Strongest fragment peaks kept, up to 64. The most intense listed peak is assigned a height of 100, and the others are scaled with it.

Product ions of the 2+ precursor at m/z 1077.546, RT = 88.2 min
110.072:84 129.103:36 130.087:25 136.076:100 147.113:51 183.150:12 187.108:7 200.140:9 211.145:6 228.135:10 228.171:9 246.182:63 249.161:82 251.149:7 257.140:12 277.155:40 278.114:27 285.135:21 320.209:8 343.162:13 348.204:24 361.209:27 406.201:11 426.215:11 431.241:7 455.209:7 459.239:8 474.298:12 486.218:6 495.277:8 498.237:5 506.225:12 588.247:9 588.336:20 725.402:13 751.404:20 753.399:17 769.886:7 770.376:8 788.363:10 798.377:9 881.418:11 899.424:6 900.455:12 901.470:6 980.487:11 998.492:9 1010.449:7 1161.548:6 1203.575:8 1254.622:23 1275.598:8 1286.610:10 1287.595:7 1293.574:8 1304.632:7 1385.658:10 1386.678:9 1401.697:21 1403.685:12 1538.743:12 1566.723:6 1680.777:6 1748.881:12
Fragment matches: 110.072 (Imm-H), 129.103 (y1-H2O), 130.087 (y1-NH3), 136.076 (Imm-Y), 147.113 (y1), 183.150 (PL-CO internal), 200.140 (NI-CO internal), 211.145 (PL internal), 228.135 (NI internal), 228.171 (y2-H2O), 246.182 (y2), 249.161 (a2), 251.149 (LH internal), 257.140 (HF-CO internal), 277.155 (b2), 278.114 (YN internal), 285.135 (HF internal), 343.162 (NID internal), 348.204 (PLH internal), 361.209 (y3), 406.201 (b3), 474.298 (y4), 495.277 (PLHF internal), 506.225 (YNID internal), 588.336 (y5), 725.402 (a6), 751.404 (y6), 753.399 (b6), 769.886 (y13^2+), 900.455 (b7), 1203.575 (b10), 1254.622 (y11), 1286.610 (b11-H2O), 1304.632 (b11), 1385.658 (b12-H2O), 1401.697 (y12), 1403.685 (b12), 1538.743 (y13), 1566.723 (b13), 1680.777 (b14), 1748.881 (y15)
Call: YIEPLHFSTDTVYNIDVK
ID confidence: 0.99
PTMs: none
Formula: C100H148N22O31
Monoisotopic mass: 2153.0681 Da
Bonds covered: 13 of 17
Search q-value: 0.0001
Protein: Cadherin domain-containing protein (HMPREF9195_00103, A0AA87THL0)
Position in protein: 282-299
Precursor neutral mass: 2153.077 Da
Order not shown by the fragments: Y1-I2, P4-L5, S8-D10

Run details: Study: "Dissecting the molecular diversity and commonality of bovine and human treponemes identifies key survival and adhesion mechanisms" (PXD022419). Sample details: organism: Treponema sp. T19; material: cell pellet. Enzyme: trypsin. The instrument in this experiment was Q Exactive.